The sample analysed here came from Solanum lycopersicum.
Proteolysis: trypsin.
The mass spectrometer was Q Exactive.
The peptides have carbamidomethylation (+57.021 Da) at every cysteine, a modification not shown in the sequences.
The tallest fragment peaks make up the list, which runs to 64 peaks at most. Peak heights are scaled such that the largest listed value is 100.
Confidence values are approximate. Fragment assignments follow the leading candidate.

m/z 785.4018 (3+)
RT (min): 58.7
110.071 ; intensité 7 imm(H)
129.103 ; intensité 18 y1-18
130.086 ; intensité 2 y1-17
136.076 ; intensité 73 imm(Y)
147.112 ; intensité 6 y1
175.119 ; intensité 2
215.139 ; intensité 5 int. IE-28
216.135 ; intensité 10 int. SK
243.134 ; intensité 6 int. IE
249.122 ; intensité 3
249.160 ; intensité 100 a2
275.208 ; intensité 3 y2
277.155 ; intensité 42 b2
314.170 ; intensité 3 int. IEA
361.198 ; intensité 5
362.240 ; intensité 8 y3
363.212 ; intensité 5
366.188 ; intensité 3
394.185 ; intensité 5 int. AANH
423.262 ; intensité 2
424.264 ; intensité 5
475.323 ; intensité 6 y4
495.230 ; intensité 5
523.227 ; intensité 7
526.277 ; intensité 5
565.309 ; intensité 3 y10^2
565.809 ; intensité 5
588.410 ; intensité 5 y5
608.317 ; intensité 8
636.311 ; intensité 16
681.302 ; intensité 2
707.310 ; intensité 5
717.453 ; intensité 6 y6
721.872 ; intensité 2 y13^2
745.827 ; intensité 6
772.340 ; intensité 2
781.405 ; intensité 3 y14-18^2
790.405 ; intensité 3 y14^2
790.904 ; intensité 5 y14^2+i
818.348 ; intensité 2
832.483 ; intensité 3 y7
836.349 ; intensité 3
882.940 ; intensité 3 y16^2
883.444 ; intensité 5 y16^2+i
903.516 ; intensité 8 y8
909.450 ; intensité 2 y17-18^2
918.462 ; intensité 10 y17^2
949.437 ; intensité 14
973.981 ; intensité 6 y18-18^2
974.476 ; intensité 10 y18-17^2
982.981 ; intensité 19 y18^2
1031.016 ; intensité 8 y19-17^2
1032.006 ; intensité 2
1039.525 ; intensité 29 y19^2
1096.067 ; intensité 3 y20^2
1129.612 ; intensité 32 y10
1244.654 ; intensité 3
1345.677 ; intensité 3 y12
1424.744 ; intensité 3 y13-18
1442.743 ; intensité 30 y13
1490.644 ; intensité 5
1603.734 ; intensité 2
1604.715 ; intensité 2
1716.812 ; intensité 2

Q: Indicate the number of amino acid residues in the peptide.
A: It has 21 residues.

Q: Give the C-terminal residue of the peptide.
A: Residue: lysine (K).

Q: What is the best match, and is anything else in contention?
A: YIIEAANHPTDPEADEILSKK - 99%